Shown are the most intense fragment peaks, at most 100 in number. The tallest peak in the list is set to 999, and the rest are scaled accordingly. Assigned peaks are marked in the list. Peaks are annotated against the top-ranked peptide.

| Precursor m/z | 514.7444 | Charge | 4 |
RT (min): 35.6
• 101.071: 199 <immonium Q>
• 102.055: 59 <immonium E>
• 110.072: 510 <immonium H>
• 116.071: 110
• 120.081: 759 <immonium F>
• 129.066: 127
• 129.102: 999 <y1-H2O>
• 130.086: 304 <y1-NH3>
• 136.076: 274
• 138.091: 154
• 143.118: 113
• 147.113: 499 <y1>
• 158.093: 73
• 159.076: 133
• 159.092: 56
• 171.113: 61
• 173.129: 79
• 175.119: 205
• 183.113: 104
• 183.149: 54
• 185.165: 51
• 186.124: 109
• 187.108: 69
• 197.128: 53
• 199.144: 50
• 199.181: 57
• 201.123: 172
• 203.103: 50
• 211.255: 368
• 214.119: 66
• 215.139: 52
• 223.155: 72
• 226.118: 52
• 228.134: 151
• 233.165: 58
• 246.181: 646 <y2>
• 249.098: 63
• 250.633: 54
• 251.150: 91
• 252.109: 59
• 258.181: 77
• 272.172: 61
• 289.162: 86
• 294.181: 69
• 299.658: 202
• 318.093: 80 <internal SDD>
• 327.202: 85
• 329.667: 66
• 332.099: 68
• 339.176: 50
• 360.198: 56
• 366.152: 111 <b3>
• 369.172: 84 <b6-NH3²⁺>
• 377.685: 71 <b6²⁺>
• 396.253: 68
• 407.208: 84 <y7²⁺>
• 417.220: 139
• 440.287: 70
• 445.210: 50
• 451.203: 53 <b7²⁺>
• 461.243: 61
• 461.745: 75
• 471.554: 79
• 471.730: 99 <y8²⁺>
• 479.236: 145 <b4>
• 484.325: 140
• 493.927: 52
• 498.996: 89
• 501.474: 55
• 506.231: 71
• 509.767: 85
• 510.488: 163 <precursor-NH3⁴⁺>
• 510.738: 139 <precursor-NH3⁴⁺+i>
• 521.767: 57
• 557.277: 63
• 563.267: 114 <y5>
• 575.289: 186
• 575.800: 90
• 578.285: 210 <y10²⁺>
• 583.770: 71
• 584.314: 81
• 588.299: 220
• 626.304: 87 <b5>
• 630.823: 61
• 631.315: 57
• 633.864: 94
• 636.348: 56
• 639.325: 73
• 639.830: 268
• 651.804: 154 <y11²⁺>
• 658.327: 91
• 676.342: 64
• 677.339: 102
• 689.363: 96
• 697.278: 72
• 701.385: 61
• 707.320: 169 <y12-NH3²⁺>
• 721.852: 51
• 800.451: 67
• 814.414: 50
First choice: NNHLFQM[+15.9949]NVEHISDDVK 99%
Chemical formula: C87H134N26O30S | Error: +0.2 ppm | Matched intensity: 45% | Cleavages seen: 10 of 16 | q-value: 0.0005 | From protein: Transcriptional activator RocR (rocR, P38022) | Protein positions: 331-347 | Order taken from the database: N1-H3, N8-V9, H11-I12, S13-D15

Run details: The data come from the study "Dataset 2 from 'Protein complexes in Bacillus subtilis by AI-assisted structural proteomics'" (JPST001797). Species of origin: Bacillus subtilis subsp. subtilis str. 168. Sample details: strain: 168; material: cell debris (insoluble fraction); treatment: in-cell crosslinking with DSSO; fraction: SCX 14. Proteins were cut into peptides with trypsin. Mass spectrometer used: Q Exactive HF.